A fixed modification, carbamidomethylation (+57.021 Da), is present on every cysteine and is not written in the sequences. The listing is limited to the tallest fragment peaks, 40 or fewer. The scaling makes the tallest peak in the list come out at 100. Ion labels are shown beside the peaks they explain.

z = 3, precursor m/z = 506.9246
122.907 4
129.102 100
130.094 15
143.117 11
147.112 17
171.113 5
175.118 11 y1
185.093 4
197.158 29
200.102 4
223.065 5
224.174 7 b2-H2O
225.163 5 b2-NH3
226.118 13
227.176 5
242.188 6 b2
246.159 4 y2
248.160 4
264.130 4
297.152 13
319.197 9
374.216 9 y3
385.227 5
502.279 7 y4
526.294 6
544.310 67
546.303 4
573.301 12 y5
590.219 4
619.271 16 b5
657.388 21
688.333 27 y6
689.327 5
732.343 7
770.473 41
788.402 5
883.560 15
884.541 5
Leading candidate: KIDM[Oxidation]DLVDAQQAR
Posterior probability: 0.99
Modified residues: oxidation on M4; Calculated mass: 1517.7508 Da; Precursor error: +0.8 ppm; From protein: DNA topoisomerase 1 (topA, A0A0H2ZPV8); Order not shown by the fragments: K1-I2, D3-D5, L6-V7
Likely co-fragmented peptide: KIILPQATK, charge 2, m/z 506.33; its peaks: y1 147.11, y2 248.16, y3 319.20, y5 544.31, y7 770.47, y8 883.56

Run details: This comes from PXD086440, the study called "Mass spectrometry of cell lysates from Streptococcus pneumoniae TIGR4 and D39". Species listed for the study: Streptococcus pneumoniae TIGR4 and Streptococcus pneumoniae D39. The sample: strain: TIGR4; genotype: wild type; material: cell lysate; extract: size-exclusion fractions 4-5, >10 kDa, SDS-PAGE band. Cleaved with trypsin. The instrument in this experiment was Q Exactive HF.